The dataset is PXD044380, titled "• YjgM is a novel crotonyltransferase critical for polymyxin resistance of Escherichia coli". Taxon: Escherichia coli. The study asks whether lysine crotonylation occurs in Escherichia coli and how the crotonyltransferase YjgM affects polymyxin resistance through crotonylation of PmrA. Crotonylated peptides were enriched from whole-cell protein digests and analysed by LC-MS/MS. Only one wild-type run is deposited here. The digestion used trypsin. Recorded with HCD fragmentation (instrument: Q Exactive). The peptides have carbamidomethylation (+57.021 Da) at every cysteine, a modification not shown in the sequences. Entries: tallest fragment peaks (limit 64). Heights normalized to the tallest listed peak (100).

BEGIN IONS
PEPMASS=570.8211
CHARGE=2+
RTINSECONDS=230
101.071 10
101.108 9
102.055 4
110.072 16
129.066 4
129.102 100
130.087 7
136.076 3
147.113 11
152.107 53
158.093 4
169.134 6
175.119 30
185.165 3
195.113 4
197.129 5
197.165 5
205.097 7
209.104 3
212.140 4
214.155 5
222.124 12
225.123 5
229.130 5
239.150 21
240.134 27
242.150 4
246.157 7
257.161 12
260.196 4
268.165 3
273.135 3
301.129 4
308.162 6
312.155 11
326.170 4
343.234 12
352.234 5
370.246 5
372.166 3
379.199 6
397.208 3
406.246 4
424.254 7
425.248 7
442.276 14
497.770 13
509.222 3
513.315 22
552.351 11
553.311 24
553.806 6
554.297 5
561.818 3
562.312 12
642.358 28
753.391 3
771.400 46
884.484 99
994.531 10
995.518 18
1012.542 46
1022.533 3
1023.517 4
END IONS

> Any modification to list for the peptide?
Yes, specifically crotonylation on K7.

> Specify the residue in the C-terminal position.
R, arginine.

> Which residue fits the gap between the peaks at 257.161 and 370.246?
Taking the difference yields 113.085, in agreement with leucine or isoleucine (L/I), residue mass 113.084.

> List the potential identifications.
KQLEEAK(cr)AR
Chance of being right: 99%

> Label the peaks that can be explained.
884.484: y7, 1012.542: y8, 771.400: y6, 175.119: y1, 642.358: y5, 240.134: b2-NH3, 513.315: y4, 239.150: b2-H2O, 995.518: y8-NH3, 442.276: y3, 497.770: y8-H2O++, 257.161: b2, 562.312: prec-NH3++, 101.071: imm. Q, 994.531: y8-H2O, 101.108: a1, 425.248: y3-NH3, 246.157: y2, 379.199: internal EAK(cr)-H2O, 370.246: b3, 214.155: internal QL-CO, 229.130: y2-NH3, 352.234: b3-H2O, 242.150: internal QL, 102.055: imm. E, 158.093: y1-NH3, 397.208: internal EAK(cr), 268.165: internal AK(cr), 753.391: y6-H2O, 561.818: prec-H2O++

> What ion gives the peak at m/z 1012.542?
The peak at m/z 1012.542 is assigned to y8, which represents the last 8 residues (QLEEAKAR), charge 1+.

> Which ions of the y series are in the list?
y1, y2, y3, y4, y5, y6, y7 and y8.